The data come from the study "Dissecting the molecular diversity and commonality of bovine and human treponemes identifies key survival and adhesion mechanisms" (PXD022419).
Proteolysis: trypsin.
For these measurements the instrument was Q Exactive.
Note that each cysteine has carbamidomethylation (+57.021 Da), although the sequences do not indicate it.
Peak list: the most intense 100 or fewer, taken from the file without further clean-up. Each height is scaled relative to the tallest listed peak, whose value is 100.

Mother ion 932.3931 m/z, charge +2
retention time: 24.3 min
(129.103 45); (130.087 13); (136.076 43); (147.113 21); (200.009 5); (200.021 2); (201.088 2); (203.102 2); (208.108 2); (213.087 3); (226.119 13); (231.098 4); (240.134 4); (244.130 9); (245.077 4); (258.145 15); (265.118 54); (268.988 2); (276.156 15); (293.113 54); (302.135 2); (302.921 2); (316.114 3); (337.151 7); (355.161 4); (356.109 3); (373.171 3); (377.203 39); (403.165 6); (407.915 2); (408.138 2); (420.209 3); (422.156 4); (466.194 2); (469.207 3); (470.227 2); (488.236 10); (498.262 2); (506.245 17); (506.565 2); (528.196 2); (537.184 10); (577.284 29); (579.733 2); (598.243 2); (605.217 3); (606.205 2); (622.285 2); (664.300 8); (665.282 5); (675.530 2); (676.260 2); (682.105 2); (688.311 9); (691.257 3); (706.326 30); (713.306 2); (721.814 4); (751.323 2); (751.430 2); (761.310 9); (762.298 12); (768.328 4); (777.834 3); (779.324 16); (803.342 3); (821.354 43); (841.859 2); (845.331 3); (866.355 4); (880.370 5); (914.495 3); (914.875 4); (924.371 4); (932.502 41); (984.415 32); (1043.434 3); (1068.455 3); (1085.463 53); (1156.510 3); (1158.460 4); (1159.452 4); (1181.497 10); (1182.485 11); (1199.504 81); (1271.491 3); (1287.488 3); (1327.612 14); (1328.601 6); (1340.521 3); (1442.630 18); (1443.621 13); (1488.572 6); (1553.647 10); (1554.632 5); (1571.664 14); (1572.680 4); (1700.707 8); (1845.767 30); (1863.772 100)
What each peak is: 1863.772 prec, 1199.504 y10, 293.113 b2, 265.118 a2, 1085.463 y9, 129.103 y1-18, 136.076 immonium Y, 821.354 y7, 377.203 y3, 984.415 y8, 706.326 y6, 577.284 y5, 147.113 y1, 1442.630 y12, 506.245 y4, 779.324 b6, 258.145 y2-18, 276.156 y2, 1327.612 y11, 1571.664 y13, 1443.621 y12 isotope, 130.087 y1-17, 762.298 b6-17, 1182.485 y10-17, 1181.497 y10-18, 537.184 b4, 488.236 y4-18, 688.311 y6-18, 761.310 b6-18, 244.130 int(DK), 664.300 y11^2+, 1700.707 y14, 880.370 b7, 665.282 b5, 355.161 int(EDK-18), 1158.460 b9, 245.077 int(ED), 231.098 int(ET), 422.156 b3, 1572.680 y13 isotope, 721.814 y12^2+, 1043.434 b8, 373.171 int(EDK), 1340.521 b11-18, 316.114 int(DEA), 213.087 int(ET-18), 803.342 y7-18, 777.834 y13-17^2+, 201.088 int(EA), 751.323 a6, 302.135 int(AET), 713.306 y12-17^2+, 579.733 b9^2+, 841.859 y14-18^2+, 203.102 int(ET-28), 408.138 int(YDE)
Peptide matches:
* YEEDKNTYDEAETEK (high, 99%)
Modified residues: none; Theoretical neutral mass: 1862.7694 Da; Matched intensity: 81%; Backbone bonds with an ion: 14 of 14; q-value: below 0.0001; Protein: Uncharacterized protein (FUT82_06465, A0A0B7GV07); Location: 58-72